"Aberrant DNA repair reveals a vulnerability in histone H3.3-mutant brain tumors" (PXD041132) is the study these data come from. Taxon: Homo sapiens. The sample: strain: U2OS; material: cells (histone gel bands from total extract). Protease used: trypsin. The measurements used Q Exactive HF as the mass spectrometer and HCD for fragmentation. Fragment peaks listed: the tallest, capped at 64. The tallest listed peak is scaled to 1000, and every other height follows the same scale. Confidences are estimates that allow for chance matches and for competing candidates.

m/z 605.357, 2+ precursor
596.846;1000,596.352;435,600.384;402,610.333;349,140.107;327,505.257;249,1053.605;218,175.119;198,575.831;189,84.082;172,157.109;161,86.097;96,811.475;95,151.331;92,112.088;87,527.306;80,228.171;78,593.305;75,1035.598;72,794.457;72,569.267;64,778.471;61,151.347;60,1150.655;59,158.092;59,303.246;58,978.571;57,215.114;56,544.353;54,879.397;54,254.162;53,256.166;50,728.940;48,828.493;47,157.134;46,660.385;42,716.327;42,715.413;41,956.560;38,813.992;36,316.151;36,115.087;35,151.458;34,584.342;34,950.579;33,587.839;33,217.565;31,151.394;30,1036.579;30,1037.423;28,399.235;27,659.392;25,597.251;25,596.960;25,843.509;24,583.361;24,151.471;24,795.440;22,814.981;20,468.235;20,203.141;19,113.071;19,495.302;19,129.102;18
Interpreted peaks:
  175.119 y1+
  600.384 y4+
  715.413 y5+
  828.493 y6+
  956.560 y7+
  1053.605 y8+
  527.306 y8++
  254.162 b2+
  495.302 b4+
  610.333 b5+
  794.457 b6+
  978.571 b7+
  1035.598 b8+
  157.109 y1-H2O+
  158.092 y1-NH3+
  215.114 y2-NH3+
  399.235 y3-NH3+
  583.361 y4-NH3+
  811.475 y6-NH3+
  1036.579 y8-NH3+
  593.305 b5-NH3+
  950.579 a7+
  596.352 prec-H2O++
  596.846 prec-NH3++
  86.097 imm L/I
  112.088 imm R-NH3
Best candidate: RPQIDK[Propionyl]K[Propionyl]GR (90%)
PTMs: propionylation on K6 and propionylation on K7
Chemical formula: C52H92N18O15
Calculated mass: 1208.6990 Da
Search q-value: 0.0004
Source protein: Thioredoxin-related transmembrane protein 2 (TMX2, Q9Y320)
Location: 232-240
Taxon: Homo sapiens
Order not shown by the fragments: none